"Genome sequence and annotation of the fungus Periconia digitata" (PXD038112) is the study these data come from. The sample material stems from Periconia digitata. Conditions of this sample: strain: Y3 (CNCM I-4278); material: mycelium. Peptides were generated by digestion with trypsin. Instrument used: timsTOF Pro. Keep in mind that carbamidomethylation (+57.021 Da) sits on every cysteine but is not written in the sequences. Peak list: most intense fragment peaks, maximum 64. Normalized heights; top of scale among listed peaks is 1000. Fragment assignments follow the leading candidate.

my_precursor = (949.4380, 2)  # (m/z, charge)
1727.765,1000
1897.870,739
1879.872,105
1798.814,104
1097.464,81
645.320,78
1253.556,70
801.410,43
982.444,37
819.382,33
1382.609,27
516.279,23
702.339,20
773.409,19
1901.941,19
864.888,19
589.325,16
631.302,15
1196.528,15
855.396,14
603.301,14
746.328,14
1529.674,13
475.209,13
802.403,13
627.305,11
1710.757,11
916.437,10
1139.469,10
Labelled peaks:
- y5, 589.325
- y7 +DD, 819.382
- y8 +Y, 982.444
- y9 +D, 1097.464
- y10 +V, 1196.528
- y11 +G, 1253.556
- y12 +E, 1382.609
- y13 +F, 1529.674
- y15 +PT, 1727.765
- y16 +A, 1798.814
- b5, 516.279
- b6 +E, 645.320
- b7 +G, 702.339
- b8 +V, 801.410
- b9 +D, 916.437
- y15-NH3, 1710.757
- b6-H2O, 627.305
- prec, 1897.870
- internal PTFEGV, 631.302
Call: VAPTFEGVDYDDNSQLK
Match confidence: very strong
Mods: none; Formula: C83H124N20O31; Explained intensity: 91%; Bond coverage: 10 of 16; Source protein: Uncharacterized protein (PDIGIT_LOCUS5212, A0A9W4XHU2); Measured neutral mass: 1896.861 Da; Stretches of unproven order: P3-T4, N13-K17